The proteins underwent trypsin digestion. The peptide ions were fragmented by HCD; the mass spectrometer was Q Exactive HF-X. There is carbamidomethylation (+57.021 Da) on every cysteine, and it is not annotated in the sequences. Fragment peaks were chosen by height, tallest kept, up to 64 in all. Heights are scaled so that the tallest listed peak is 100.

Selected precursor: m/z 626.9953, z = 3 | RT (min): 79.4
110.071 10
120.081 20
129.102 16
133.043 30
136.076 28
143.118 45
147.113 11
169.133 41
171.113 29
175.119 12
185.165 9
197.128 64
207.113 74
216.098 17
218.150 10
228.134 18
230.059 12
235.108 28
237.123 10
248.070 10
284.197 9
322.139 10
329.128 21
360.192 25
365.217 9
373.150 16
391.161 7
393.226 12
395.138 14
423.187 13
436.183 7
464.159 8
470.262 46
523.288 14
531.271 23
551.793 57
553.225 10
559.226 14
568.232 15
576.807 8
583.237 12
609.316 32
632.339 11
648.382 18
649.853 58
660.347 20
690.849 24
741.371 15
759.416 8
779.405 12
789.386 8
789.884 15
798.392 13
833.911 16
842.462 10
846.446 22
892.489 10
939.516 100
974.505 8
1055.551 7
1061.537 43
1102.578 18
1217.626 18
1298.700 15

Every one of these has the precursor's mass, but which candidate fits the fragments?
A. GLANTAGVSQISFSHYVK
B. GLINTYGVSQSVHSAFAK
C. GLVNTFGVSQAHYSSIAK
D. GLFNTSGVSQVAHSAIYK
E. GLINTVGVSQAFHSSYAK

The answer is B.

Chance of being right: 0.99
Ion assignments: 110.07: H immonium, 120.08: F immonium, 129.10: y1-H2O, 136.08: Y immonium, 143.12: a2, 147.11: y1, 171.11: b2, 218.15: y2, 284.20: b3, 322.14: internal TYG, 365.22: y3, 436.18: internal NTYG, 523.29: y5, 531.27: y10 2+, 609.32: y12 2+, 660.35: y6, 690.85: y13 2+, 741.37: y14 2+, 759.42: y7, 789.39: y15-H2O 2+, 789.88: y15-NH3 2+, 798.39: y15 2+, 846.45: y8, 974.51: y9, 1061.54: y10, 1217.63: y12